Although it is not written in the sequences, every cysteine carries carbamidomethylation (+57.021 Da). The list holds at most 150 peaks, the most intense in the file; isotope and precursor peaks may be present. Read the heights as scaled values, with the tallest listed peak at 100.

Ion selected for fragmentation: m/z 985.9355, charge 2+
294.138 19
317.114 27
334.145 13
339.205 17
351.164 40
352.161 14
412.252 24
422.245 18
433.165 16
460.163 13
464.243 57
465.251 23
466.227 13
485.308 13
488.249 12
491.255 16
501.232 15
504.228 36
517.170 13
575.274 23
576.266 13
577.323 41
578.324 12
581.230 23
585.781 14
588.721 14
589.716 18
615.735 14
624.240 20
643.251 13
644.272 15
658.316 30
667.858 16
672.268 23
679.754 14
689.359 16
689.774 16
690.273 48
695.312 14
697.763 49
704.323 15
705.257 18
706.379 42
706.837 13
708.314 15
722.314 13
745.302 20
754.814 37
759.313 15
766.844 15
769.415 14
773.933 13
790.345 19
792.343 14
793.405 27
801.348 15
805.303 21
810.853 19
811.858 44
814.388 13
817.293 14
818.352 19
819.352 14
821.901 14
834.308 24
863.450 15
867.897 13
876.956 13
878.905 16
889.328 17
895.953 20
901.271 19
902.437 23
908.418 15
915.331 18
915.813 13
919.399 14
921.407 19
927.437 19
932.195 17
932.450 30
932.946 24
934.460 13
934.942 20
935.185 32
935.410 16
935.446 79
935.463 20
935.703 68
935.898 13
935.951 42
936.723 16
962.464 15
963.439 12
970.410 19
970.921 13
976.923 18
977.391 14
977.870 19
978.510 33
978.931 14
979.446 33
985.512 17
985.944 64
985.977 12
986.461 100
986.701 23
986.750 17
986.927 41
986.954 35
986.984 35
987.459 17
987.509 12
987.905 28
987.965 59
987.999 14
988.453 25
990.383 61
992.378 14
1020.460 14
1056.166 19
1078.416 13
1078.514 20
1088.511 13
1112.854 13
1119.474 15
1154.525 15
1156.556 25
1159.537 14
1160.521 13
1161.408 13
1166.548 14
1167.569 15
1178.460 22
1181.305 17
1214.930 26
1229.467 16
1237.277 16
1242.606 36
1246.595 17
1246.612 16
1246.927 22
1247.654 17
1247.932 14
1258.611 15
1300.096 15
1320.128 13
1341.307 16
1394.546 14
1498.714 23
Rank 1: MTEAQEDGQSTSELIGQF
Chance of being right: 90%
Alternative assignments: n/a
Monoisotopic mass: 1969.8575 Da | Explained intensity: 16% | Source protein: Endoplasmin (HSP90B1, P14625) | Location: 178-195 | Order not shown by the fragments: M1-A4, Q5-E6, G8-Q9, S10-T11, Q17-F18
Labelled peaks: 990.383 is b9, 464.243 is y4, 690.273 is b6, 706.379 is y6, 577.323 is y5, 351.164 is y3, 793.405 is y7, 672.268 is b6-H2O, 1178.460 is b11, 805.303 is b7, 294.138 is y2, 976.923 is precursor-H2O++, 689.359 is y6-NH3, 433.165 is b4, 1166.548 is y11, 1394.546 is b13, 1161.408 is b11-NH3, 334.145 is a3, 578.324 is y5 M+1

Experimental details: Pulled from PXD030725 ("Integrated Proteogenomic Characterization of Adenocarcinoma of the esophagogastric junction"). This sample is of Homo sapiens origin. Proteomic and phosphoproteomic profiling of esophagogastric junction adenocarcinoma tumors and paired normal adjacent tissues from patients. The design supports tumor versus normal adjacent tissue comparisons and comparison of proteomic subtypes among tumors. Conditions of this sample: material: esophagogastric junction tissue. The peptides come from proteins digested with trypsin. Source instrument: autoflex.